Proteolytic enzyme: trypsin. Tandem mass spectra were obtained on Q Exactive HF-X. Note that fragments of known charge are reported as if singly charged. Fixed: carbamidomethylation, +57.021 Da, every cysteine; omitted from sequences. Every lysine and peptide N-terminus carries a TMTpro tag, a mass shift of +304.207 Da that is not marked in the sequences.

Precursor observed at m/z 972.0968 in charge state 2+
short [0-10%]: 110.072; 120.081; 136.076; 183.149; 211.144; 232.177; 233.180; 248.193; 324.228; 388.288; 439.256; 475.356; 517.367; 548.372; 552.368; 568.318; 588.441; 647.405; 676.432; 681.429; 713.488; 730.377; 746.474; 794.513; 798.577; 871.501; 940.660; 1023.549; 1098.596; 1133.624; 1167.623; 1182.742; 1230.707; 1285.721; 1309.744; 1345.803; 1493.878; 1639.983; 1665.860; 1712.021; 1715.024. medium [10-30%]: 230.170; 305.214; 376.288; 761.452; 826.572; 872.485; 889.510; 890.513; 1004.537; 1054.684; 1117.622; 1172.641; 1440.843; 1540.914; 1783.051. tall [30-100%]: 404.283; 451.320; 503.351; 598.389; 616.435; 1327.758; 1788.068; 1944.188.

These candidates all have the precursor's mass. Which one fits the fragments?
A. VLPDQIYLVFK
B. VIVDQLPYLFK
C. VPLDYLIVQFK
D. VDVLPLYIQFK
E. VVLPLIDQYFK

Option E.

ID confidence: high
Identified fragments: 616.44 -> b3, 503.35 -> b2, 404.28 -> b1, 1327.76 -> y8, 451.32 -> y1, 598.39 -> y2, 376.29 -> a1, 1004.54 -> y5, 305.21 -> whole tag, 761.45 -> y3, 826.57 -> b5, 1440.84 -> y9, 1054.68 -> b7, 890.51 -> y4 13C, 1117.62 -> y6, 889.51 -> y4, 872.49 -> y4-NH3, 588.44 -> a3, 439.26 -> int PLID, 1345.80 -> b9, 475.36 -> a2, 1182.74 -> b8, 1309.74 -> y8-H2O, 211.14 -> int LP, 324.23 -> int LPL, 120.08 -> immonium F, 713.49 -> b4, 730.38 -> int PLIDQY, 1230.71 -> y7, 798.58 -> a5, 183.15 -> int LP-CO, 136.08 -> immonium Y, 871.50 -> y4-H2O